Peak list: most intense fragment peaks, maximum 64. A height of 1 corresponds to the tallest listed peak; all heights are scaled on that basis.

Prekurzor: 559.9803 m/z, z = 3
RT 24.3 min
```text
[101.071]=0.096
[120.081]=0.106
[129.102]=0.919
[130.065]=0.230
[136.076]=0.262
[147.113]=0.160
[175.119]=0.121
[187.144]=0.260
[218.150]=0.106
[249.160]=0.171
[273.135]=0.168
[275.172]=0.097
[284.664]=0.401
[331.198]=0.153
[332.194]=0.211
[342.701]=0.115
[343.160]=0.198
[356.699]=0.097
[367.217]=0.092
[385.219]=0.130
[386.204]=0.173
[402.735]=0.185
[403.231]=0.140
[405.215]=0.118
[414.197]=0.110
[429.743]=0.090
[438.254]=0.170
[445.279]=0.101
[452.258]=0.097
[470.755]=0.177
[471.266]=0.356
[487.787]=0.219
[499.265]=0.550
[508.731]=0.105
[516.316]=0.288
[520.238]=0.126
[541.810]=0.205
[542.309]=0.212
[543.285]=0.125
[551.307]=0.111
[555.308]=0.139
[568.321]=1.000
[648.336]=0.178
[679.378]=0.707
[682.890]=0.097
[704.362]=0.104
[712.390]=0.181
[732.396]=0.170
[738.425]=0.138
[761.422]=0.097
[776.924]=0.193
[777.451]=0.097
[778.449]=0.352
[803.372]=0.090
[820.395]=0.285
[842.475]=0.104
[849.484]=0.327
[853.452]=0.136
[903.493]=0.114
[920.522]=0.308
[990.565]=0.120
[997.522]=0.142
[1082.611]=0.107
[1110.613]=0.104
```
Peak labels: y1 (175.12), y4 (471.27), y5 (568.32), y5 2+ (284.66), y7 (738.43), y8 (853.45), y13 2+ (732.40), b6 (712.39), b6 2+ (356.70), b8 2+ (470.76), b9 (997.52), b9 2+ (499.27), b10 (1110.61), b13-H2O 2+ (679.38), a2 (187.14), a10 (1082.61), Imm-Q (101.07), Imm-F (120.08)
Proposed peptides:
#1 TIGRFHLDGIPPAQR, probability 99%
Modified residues: none; Chemical formula: C75H120N24O20; Theoretical neutral mass: 1676.9111 Da; Precursor mass error: +4.8 ppm; Share of listed intensity explained: 37%; Bond coverage: 8 of 14; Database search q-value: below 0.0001; Source protein: Chaperone protein DnaK (dnaK, F0RAD4); Protein positions: 447-461; Measured neutral mass: 1676.919 Da

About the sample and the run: The study covers Cellulophaga lytica and Pseudosulfitobacter pseudonitzschiae. Cells harvested from RMAR agar plates, lysed in SDS/DTT buffer by sonication, digested using protein aggregation capture on microparticles; nano-LC (nLC1000) Orbitrap Exploris 480 data-dependent MS/MS, label-free quantification with MaxQuant. The sample: material: cells from agar colonies; medium: RMAR agar (1.2% agar). enzyme=trypsin. The spectra come from Orbitrap Exploris 480, and fragmentation was by HCD.